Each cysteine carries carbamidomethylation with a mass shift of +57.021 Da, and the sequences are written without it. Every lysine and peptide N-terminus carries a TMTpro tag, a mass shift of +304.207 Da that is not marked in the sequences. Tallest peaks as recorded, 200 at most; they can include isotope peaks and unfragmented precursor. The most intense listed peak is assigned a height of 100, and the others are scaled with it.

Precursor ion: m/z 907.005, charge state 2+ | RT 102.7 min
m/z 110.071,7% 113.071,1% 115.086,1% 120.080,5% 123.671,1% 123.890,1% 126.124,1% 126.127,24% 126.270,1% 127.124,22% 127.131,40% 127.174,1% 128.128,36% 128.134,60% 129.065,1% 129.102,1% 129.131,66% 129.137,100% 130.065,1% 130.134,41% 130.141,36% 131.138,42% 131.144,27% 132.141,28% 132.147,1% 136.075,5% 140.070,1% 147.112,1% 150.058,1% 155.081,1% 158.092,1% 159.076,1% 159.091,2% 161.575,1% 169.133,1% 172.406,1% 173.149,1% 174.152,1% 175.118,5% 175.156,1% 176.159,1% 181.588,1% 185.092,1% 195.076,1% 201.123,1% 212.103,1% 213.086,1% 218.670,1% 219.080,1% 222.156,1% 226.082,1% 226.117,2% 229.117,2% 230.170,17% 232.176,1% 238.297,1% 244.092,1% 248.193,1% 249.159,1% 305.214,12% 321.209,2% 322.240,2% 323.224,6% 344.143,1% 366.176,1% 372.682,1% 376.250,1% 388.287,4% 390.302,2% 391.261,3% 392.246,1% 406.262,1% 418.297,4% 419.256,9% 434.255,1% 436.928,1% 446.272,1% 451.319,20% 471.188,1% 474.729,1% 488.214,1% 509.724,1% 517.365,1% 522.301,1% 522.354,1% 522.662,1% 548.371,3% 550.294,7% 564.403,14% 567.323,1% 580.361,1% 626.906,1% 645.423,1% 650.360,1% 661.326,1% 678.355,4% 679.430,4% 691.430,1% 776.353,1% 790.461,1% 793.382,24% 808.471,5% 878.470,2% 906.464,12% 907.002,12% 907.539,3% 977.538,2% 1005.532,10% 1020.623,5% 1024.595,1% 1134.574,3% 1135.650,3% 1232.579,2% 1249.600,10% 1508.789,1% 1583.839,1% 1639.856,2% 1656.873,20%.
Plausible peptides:
1. NMQDLVEDLK - 99%
Chemical formula: C66[13C]14H135N15[15N]4O25S | Monoisotopic mass: 1811.9948 Da | Intensity explained: 81% | From protein: Keratin, type II cytoskeletal 6B (KRT6B, P04259) | Species: Homo sapiens | Precursor neutral mass: 1811.995 Da | Order not shown by the fragments: L5-V6
Identified fragments: 129.137 -> reporter; 129.131 -> reporter; 128.134 -> reporter; 131.138 -> reporter; 130.134 -> reporter; 127.131 -> reporter; 128.128 -> reporter; 130.141 -> reporter; 132.141 -> reporter; 131.144 -> reporter; 126.127 -> reporter; 793.382 -> b(4); 127.124 -> reporter; 451.319 -> y(1); 564.403 -> y(2); 305.214 -> tag ion; 907.002 -> prec++; 1249.600 -> b(8); 1005.532 -> b(6); 419.256 -> b(1); 550.294 -> b(2); 808.471 -> y(4); 1020.623 -> y(6); 678.355 -> b(3); 679.430 -> y(3); 1135.650 -> y(7); 1134.574 -> b(7); 391.261 -> a(1); 229.117 -> internal-DL; 1232.579 -> b(8)-NH3; 977.538 -> a(6); 790.461 -> y(4)-H2O; 776.353 -> b(4)-NH3; 650.360 -> a(3); 488.214 -> internal-MQDL; 244.092 -> internal-QD; 126.124 -> reporter; 522.301 -> a(2); 132.147 -> reporter; 344.143 -> internal-VED; 201.123 -> internal-DL-CO; 661.326 -> b(3)-NH3

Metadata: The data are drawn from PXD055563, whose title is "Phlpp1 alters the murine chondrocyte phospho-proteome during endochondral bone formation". The sample derives from Mus musculus. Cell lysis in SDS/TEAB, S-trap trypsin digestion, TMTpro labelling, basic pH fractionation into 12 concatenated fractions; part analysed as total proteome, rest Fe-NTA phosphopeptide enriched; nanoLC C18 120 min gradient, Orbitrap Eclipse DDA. Experimental condition: material: chondrocytes; extract: total protein (unenriched); fraction: 01. Proteins were proteolysed with trypsin.